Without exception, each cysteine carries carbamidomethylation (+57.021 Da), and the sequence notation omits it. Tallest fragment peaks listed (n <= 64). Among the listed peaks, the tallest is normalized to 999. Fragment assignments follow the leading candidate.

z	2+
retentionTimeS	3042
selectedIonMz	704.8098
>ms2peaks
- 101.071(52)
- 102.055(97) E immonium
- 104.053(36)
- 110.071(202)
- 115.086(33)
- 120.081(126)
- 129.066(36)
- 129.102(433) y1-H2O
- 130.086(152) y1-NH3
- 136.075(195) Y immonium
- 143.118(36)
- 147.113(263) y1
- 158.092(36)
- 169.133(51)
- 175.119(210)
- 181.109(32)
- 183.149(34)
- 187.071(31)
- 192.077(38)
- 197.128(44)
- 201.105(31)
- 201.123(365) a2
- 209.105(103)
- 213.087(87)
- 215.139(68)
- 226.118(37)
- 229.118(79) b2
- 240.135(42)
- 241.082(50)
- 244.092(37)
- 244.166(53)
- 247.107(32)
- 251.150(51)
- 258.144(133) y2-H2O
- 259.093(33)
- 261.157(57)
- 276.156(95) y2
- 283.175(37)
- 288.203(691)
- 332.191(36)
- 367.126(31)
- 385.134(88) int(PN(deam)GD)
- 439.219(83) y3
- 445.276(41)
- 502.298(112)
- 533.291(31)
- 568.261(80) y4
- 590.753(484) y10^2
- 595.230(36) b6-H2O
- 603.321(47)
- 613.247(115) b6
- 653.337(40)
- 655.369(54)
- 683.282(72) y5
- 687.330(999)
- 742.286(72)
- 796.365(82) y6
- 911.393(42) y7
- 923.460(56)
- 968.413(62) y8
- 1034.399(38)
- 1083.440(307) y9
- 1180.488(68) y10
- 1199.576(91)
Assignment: DLPN(deam)GDIDEYEK, probability 99%
Modifications: deamidation on N4
Molecular formula: C60H89N13O26
Mass error: +0.6 ppm
Intensity explained: 45%
Backbone bonds with an ion: 10 of 11
From protein: ATP-dependent RNA helicase DDX50 (DDX50, Q9BQ39)
Species: Homo sapiens
Measured neutral mass: 1407.605 Da
Order taken from the database: D1-L2

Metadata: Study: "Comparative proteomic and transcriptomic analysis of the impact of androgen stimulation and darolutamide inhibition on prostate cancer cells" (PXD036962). Sample: Homo sapiens. The enzyme used for digestion was trypsin. Mass spectrometer Q Exactive Plus, fragmentation HCD.